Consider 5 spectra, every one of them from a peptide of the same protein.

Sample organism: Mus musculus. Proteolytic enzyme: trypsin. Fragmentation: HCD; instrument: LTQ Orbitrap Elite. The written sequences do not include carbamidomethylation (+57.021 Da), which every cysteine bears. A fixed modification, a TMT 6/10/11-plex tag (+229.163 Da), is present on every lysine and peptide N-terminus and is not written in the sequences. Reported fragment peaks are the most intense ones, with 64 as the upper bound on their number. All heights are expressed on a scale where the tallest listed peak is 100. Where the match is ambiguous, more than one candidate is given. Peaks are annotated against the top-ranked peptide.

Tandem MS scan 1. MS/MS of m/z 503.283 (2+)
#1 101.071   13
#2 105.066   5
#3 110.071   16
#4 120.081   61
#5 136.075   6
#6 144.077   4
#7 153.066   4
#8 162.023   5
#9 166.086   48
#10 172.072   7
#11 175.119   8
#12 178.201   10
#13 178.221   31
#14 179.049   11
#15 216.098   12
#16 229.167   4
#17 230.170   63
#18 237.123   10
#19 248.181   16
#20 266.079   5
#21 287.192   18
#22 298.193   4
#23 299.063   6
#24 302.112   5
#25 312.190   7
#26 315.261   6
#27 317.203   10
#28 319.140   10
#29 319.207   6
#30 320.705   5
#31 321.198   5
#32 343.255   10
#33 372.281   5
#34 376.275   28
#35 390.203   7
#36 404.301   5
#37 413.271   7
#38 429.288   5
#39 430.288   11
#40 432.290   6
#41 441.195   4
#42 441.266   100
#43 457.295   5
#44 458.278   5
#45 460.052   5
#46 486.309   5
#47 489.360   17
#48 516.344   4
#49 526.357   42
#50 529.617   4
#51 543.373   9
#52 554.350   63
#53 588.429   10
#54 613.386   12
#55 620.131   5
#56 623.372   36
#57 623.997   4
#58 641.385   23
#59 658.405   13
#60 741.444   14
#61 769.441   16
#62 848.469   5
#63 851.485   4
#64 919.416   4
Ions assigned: 101.071 is imm Q; 120.081 is imm F; 166.086 is y1+; 216.098 is int(SQ); 230.170 is cleaved tag; 237.123 is y2+; 287.192 is b1+; 413.271 is a3+; 441.266 is b3+; 526.357 is a4+; 554.350 is b4+; 613.386 is a5+; 623.372 is b5-H2O+; 641.385 is b5+; 741.444 is a6+; 769.441 is b6+
Candidate peptides:
  GPGLSQAF | 0.99

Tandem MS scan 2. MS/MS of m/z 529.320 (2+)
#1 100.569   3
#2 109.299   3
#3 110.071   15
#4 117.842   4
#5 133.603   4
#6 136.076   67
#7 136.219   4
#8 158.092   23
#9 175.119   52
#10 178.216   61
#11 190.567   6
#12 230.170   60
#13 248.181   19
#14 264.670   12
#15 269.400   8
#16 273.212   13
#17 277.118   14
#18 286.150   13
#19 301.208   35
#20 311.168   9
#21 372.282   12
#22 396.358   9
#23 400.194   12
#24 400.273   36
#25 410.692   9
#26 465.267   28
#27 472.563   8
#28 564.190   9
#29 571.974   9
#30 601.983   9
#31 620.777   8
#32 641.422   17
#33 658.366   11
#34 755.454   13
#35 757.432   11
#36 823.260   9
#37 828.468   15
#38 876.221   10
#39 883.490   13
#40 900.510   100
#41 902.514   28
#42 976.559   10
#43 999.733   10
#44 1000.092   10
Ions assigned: 158.092 is y1-NH3+; 175.119 is y1+; 230.170 is cleaved tag; 273.212 is a1+; 286.150 is y3-NH3+; 301.208 is b1+; 372.282 is a2+; 400.194 is y4-NH3+; 400.273 is b2+; 641.422 is b4+; 658.366 is y6+; 755.454 is b5+; 757.432 is y7+
Candidate peptides:
  AVQLNGAR | 0.99

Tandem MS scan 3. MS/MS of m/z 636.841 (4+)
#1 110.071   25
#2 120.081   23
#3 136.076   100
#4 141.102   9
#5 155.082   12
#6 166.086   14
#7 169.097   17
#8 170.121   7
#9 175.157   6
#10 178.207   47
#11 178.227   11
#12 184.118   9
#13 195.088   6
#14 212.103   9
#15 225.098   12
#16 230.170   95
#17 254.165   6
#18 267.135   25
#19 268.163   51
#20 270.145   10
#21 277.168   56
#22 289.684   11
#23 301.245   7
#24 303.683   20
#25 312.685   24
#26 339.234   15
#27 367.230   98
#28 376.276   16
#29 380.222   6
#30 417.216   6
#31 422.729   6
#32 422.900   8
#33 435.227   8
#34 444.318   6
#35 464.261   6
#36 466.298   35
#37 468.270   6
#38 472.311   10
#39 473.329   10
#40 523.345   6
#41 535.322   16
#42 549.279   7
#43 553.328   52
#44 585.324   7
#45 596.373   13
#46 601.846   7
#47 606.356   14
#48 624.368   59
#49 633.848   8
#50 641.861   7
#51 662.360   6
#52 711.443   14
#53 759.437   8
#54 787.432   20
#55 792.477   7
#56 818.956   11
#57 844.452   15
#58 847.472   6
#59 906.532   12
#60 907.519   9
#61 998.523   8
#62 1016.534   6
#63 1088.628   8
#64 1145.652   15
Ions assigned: 110.071 is imm H; 120.081 is imm F; 136.076 is imm Y; 141.102 is int(PA-CO); 155.082 is int(GP); 166.086 is y1+; 169.097 is int(PA); 184.118 is b1++; 195.088 is int(HG); 212.103 is int(GPG); 225.098 is int(SH); 230.170 is cleaved tag; 267.135 is y2+; 268.163 is b3-H2O++; 270.145 is int(PAT); 277.168 is b3++; 303.683 is b4-H2O++; 312.685 is b4++; 339.234 is a1+; 367.230 is b1+; 417.216 is y4-H2O+; 422.729 is b6++; 435.227 is y4+; 466.298 is b2+; 472.311 is int(NK); 535.322 is b3-H2O+; 549.279 is int(PGLSHG); 553.328 is b3+; 596.373 is a4+; 606.356 is b4-H2O+; 624.368 is b4+; 759.437 is a5+; 787.432 is b5+; 792.477 is y5+; 844.452 is b6+; 906.532 is y6+; 998.523 is b8+; 1088.628 is y8-CH4SO+; 1145.652 is y9-CH4SO+
Candidate peptides:
  HVSAYGPGLSHGM(+15.99)VNKPATF | 0.85
  HVSAYGP(+15.99)GLSHGMVNKPATF | 0.10
The fragments leave the site open.

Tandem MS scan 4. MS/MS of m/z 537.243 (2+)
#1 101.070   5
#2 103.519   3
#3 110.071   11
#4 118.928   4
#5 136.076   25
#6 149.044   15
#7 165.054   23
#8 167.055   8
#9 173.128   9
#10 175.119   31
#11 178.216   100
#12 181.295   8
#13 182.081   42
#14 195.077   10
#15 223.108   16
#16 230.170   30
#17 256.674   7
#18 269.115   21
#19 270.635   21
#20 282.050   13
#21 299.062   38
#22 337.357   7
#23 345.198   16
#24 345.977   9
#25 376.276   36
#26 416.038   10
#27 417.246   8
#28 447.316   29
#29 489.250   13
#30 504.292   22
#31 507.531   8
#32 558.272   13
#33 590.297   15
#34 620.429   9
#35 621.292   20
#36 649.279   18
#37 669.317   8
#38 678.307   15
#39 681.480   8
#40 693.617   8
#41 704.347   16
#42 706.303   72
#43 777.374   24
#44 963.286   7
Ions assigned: 136.076 is imm Y; 182.081 is y1+; 230.170 is cleaved tag; 269.115 is y2+; 345.198 is b1+; 489.250 is b3+; 649.279 is b4+; 678.307 is a5+; 706.303 is b5+
Candidate peptides:
  DGSCGVSY | 0.99

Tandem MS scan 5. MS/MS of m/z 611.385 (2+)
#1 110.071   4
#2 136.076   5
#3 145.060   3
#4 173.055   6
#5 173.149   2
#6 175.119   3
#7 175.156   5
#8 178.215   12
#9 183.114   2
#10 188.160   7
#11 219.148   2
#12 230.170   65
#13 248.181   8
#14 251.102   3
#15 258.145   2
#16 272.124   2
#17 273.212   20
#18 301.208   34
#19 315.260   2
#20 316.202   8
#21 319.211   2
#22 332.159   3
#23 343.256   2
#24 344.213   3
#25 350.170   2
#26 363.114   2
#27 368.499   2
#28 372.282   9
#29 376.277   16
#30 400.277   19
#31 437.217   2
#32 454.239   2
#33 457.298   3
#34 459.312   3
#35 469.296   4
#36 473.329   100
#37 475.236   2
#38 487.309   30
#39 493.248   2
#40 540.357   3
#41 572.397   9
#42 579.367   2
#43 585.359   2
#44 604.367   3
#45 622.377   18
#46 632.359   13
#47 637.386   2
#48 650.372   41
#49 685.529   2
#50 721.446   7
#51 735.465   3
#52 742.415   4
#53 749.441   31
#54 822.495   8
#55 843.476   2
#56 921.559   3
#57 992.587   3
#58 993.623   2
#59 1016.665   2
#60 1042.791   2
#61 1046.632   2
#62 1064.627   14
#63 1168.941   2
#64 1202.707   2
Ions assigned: 136.076 is imm Y; 230.170 is cleaved tag; 251.102 is int(SY); 273.212 is a1+; 301.208 is b1+; 332.159 is int(VSY-H2O); 350.170 is int(VSY); 372.282 is a2+; 376.277 is y1+; 400.277 is b2+; 459.312 is a3+; 469.296 is b3-H2O+; 473.329 is y2+; 487.309 is b3+; 572.397 is y3+; 622.377 is a4+; 632.359 is b4-H2O+; 650.372 is b4+; 721.446 is a5+; 735.465 is y4+; 749.441 is b5+; 822.495 is y5+; 921.559 is y6+
Candidate peptides:
  AVSYVPK | 0.99

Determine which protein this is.
Filamin-C (Flnc, Q8VHX6).